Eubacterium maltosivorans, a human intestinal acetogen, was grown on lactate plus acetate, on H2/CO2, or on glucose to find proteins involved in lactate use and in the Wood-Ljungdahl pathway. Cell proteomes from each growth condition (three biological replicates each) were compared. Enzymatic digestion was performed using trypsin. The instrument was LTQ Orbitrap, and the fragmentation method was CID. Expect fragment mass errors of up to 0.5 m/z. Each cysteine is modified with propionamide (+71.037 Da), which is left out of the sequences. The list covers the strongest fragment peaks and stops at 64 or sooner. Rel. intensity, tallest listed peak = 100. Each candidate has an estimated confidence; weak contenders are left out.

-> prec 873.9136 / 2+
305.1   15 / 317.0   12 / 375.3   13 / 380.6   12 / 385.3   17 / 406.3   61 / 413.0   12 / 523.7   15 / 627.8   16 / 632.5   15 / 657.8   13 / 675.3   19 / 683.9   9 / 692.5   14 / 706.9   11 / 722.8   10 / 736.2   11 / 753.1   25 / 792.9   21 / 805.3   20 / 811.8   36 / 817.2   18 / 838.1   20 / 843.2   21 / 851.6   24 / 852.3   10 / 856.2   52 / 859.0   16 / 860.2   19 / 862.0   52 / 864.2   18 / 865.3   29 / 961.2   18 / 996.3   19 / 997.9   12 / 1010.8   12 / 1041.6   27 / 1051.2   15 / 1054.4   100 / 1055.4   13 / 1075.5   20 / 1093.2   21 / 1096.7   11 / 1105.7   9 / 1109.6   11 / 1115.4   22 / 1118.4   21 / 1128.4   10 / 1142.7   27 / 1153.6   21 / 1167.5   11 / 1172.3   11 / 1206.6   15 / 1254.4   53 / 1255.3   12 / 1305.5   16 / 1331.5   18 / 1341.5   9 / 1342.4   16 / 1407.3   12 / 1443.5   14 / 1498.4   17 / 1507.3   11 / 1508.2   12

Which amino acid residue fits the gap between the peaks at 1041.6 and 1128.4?
Difference 86.8, in line with serine (S) (residue mass 87.0).

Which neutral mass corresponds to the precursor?
Subtract 1.00728 from the m/z and multiply the result by 2: 1745.813 Da.

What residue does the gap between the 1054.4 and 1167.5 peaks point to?
Between the peaks lies a gap of 113.1, matching leucine or isoleucine (L/I), for which the residue mass is 113.1.

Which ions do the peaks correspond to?
y3 +TGK at 305.1, y4 +T at 406.3, y10 at 1054.4, y11 +L at 1167.5, y12 +S at 1254.4, y12++ at 627.8, y13++ +E at 692.5, b9 at 1041.6, b10 +S at 1128.4, b12 +NV at 1341.5, y8-NH3 at 852.3, b6-H2O at 675.3, b8-H2O at 860.2, y10 iso1 at 1055.4, y12 iso1 at 1255.3

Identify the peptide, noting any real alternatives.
{"FTDESLGQYSNVTTGK": "99%"}

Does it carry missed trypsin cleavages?
There are none.

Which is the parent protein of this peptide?
CTP synthase (pyrG, A0A4P9CAG8), residues 79 to 94.

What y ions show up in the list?
y3, y4, y10, y11, y12 and y13.